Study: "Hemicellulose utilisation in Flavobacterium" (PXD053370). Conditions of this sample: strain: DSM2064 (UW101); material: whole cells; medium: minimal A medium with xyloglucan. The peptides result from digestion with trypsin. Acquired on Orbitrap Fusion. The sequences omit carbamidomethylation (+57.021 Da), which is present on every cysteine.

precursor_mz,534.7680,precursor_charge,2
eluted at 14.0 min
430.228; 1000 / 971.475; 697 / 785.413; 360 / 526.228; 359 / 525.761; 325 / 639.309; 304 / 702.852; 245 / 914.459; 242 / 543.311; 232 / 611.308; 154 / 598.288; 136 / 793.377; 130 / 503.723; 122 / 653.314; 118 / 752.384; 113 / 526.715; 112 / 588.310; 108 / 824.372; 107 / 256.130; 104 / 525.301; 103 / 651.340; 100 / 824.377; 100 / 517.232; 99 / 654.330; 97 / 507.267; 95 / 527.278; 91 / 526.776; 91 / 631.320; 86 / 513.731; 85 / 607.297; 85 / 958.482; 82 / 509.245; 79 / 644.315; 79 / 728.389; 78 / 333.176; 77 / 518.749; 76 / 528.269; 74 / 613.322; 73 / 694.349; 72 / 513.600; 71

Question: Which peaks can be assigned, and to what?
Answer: y(3) +GEK = 333.18 | y(4) +P = 430.23 | y(5) +L = 543.31 | y(7) +GQ = 728.39 | y(8) +G = 785.41 | y(9) +E = 914.46 | y(10) +G = 971.48 | b(6) = 526.23 | b(7) +L = 639.31 | b(9) +PG = 793.38 | y(5)-H2O = 525.30 | a(3) = 256.13 | a(7) = 611.31 | prec-H2O^2 = 525.76

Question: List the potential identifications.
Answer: PGEGGQLPGEK 0.99

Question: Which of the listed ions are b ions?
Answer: b6, b7 and b9.

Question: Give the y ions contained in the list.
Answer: y3, y4, y5, y7, y8, y9 and y10.

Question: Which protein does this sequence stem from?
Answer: Glutamate synthase [NADPH] large chain (NU08_2382, A0A444VXR8, Flavobacterium anhuiense), residues 1003 to 1013 (not unique: other genes encoding it, 2).

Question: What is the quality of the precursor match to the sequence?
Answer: The m/z should be 534.7696 in theory, so the error is -3.1 ppm.